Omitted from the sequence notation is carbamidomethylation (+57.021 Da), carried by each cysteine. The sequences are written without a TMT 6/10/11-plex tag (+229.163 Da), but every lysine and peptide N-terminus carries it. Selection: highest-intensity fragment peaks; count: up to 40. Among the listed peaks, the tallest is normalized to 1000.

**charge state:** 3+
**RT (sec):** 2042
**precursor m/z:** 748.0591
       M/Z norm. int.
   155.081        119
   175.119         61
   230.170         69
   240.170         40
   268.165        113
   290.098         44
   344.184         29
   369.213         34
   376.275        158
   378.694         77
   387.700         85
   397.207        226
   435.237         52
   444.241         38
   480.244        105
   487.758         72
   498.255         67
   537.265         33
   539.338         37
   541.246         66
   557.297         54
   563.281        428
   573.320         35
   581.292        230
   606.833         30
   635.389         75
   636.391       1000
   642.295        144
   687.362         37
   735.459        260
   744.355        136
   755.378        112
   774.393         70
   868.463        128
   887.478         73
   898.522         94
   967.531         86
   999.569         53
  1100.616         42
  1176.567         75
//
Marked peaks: 175.119 (y1+); 541.246 (y5+); 642.295 (y6+); 755.378 (y7+); 868.463 (y8+); 967.531 (y9+); 573.320 (b3+); 687.362 (b4+); 774.393 (b5+); 887.478 (b6+); 1176.567 (b9+); 230.170 (whole tag)
Interpretation: SQQNSLSSDVVLITGHGDR (99%)
Molecular formula: C90[13C]4H157N28[15N]O34; Calculated mass: 2241.1552 Da; Error: +0.1 ppm; Backbone bonds with an ion: 11 of 18; Taxon: Oceanidesulfovibrio marinus; Measured neutral mass: 2241.155 Da

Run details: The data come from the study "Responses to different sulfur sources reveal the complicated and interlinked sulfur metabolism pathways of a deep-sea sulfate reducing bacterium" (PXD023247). Species sampled: Oceanidesulfovibrio marinus. Conditions of this sample: run type: fraction series; strain: CS1; material: cells. Digest: trypsin. The spectra come from Q Exactive Plus, and fragmentation was by HCD.